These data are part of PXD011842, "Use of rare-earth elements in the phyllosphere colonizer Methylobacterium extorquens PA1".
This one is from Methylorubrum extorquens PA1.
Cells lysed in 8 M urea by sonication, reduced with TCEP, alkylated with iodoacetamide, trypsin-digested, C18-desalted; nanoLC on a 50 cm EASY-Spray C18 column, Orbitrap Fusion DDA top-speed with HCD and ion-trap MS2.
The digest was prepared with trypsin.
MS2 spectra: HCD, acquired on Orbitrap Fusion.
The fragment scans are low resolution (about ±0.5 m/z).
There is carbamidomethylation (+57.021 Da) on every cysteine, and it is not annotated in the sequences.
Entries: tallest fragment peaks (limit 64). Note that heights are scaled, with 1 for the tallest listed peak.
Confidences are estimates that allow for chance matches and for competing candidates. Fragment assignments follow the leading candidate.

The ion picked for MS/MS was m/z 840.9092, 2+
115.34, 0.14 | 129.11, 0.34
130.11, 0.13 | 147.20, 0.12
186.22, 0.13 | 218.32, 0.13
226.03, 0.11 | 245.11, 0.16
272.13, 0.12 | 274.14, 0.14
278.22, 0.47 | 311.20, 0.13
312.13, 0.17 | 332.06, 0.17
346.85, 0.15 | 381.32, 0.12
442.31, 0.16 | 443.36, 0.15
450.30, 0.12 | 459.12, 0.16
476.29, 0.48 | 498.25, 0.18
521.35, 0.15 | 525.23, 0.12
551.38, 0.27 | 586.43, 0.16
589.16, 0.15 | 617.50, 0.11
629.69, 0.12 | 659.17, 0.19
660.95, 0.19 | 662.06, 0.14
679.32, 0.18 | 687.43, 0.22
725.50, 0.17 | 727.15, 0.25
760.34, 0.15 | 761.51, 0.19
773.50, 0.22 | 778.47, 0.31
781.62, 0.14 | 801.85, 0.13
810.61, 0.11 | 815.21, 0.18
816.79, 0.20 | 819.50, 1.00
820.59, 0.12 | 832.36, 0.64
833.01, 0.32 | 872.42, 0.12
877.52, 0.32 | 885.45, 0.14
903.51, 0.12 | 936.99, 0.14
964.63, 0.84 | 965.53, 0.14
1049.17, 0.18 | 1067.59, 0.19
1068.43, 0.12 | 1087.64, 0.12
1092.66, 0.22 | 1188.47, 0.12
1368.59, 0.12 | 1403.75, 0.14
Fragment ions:
y1 +K 147.20
y2 +M 278.22
y4 +GD 450.30
y5 +T 551.38
y6 +Q 679.32
y7 +V 778.47
y8 +V 877.52
y9 +S 964.63
y10 +K 1092.66
y13 2+ +DEL 725.50
b4 476.29
b8 903.51
b13 1403.75
y1-H2O 129.11
b8-H2O 885.45
precursor-H2O 2+ 832.36
y9 M+1 965.53
Top candidate: (carb)-TSDELKSVVQTGDMK [strong]
Chemical formula: C68H117N19O28S; Monoisotopic mass: 1679.8036 Da; Mass error: +0.1 ppm; Explained intensity: 38%; Bonds covered: 11 of 14; Species: Methylorubrum extorquens; Order not fixed by the main ion series: T1-S2, D3-E4, G12-D13